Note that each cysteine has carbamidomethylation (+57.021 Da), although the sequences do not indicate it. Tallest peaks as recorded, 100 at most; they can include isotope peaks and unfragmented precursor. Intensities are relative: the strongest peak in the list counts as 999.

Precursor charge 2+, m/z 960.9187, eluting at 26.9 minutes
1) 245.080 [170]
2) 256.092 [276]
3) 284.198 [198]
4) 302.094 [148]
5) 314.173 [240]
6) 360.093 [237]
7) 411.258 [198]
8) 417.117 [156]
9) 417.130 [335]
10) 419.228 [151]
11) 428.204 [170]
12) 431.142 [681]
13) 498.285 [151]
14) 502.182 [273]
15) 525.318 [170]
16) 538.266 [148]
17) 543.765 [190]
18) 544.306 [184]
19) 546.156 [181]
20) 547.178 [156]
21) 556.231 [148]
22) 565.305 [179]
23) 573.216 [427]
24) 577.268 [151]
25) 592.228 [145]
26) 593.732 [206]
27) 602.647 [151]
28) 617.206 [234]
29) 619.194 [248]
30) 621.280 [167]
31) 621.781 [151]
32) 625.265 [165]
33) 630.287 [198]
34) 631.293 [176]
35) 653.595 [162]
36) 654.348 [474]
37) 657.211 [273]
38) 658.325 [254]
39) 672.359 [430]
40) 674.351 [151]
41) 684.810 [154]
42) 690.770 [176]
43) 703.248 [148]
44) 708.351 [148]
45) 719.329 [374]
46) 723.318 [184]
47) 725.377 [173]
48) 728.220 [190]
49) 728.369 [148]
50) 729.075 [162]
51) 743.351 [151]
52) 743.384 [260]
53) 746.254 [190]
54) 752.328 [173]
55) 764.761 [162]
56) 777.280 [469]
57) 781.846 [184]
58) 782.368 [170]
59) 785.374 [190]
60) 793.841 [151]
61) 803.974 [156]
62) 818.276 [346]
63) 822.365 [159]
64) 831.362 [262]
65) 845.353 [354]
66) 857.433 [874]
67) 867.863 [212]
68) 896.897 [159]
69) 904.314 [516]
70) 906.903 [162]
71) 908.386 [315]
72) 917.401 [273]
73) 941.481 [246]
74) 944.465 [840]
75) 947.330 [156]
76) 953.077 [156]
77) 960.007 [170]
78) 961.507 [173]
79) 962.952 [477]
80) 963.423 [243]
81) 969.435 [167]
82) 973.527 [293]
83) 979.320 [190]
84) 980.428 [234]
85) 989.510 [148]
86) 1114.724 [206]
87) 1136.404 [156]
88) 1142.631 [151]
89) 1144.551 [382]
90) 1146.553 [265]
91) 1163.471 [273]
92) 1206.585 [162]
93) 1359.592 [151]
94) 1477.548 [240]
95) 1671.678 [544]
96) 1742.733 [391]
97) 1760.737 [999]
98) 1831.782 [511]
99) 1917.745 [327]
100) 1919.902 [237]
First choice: ALVSATEANSAEDADDEAAA
Reliability: 90%
Mods: none | Calculated monoisotopic mass: 1919.8232 Da | Error: -0.2 ppm | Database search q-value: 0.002 | Neutral mass: 1919.823 Da | Cleavage: one end was not made by the enzyme
Peak labels:
m/z 1760.737: b18
m/z 857.433: b9
m/z 944.465: b10
m/z 431.142: int. EDAD
m/z 1671.678: b17-18
m/z 1831.782: b19
m/z 654.348: b7-18
m/z 777.280: y8
m/z 672.359: b7
m/z 573.216: y6-18
m/z 1742.733: b18-18
m/z 1144.551: b12
m/z 743.384: b8
m/z 284.198: b3
m/z 725.377: b8-18

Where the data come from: Sample from Caulobacter vibrioides NA1000. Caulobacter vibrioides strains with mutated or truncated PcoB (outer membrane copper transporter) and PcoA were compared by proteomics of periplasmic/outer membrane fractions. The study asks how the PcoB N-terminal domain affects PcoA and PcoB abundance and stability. Peptides were generated by digestion with trypsin. Spectra were acquired on timsTOF Pro.